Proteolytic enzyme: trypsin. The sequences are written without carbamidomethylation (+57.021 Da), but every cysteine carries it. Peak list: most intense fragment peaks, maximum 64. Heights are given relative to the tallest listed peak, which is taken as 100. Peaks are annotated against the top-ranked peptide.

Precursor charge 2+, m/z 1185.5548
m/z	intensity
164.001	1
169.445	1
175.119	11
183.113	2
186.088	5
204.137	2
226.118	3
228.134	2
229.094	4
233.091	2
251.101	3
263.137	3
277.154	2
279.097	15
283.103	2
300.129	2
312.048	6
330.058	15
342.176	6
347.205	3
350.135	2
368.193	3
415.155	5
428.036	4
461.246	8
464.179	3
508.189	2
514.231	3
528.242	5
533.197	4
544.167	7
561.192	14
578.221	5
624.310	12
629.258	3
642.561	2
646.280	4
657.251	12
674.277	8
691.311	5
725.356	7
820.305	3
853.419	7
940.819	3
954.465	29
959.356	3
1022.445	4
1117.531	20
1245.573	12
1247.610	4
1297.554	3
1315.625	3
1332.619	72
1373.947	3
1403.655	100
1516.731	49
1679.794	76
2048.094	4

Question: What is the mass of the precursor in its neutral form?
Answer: Using (m/z − 1.00728) × 2, the mass is 2369.095 Da.

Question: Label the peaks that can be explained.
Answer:
  175.12 y1
  347.21 y3
  461.25 y4
  624.31 y5
  725.36 y6
  853.42 y7
  954.47 y8
  1117.53 y9
  1245.57 y10
  1332.62 y11
  1403.66 y12
  1516.73 y13
  1679.79 y14
  279.10 b2
  350.14 b3
  464.18 b4
  578.22 b5
  691.31 b6
  561.19 b5-NH3
  674.28 b6-NH3
  251.10 a2
  186.09 int. AN
  228.13 int. NI
  229.09 int. NN
  277.15 int. IY
  300.13 int. ANN
  342.18 int. NNI
  415.16 int. DANN

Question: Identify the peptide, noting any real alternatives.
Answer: YDANNIYLASQYTQTYNATR
How sure: confident